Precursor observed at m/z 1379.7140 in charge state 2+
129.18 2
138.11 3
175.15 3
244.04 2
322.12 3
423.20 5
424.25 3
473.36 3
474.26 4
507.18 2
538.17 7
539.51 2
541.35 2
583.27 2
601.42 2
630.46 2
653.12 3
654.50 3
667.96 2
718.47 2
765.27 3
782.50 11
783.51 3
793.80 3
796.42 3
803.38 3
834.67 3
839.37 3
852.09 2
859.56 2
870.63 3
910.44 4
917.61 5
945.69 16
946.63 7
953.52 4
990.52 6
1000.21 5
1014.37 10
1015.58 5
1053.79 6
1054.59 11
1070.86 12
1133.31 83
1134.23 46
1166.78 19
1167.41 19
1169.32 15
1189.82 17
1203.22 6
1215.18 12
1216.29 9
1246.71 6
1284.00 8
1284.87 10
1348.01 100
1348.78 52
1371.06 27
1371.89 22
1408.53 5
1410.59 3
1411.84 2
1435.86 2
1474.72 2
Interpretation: RGILTLKYPIEHGIITNWDDM(+15.99)EK
Probability correct: 99%
Other candidates: none found
Monoisotopic mass: 2757.4160 Da
Error: -0.9 ppm
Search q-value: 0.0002
Observed mass: 2757.413 Da
Stretches of unproven order: R1-T5, P9-E11, H12-I14, D20-K23
Identified fragments: 1371.06 prec-H2O^2 | 1167.41 y9 | 945.69 b8 | 1054.59 y8 | 782.50 b7 | 1284.87 b11 | 538.17 y4 | 946.63 b8 13C | 917.61 a8 | 953.52 y7 | 653.12 y5 | 839.37 y6 | 783.51 b7 13C | 654.50 b6 | 1474.72 y12 | 541.35 b5

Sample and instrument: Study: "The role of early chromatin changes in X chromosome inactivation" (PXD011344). Source species: Mus musculus. Sample details: strain: TX1072 female embryonic stem cell line or derived clone; material: embryonic stem cell nuclear extract; extract: anti-FLAG immunoprecipitation, on-bead digest. The peptides come from proteins digested with trypsin. Instrument = Orbitrap Fusion; fragmentation = HCD. Fragment tolerance: 0.5 m/z.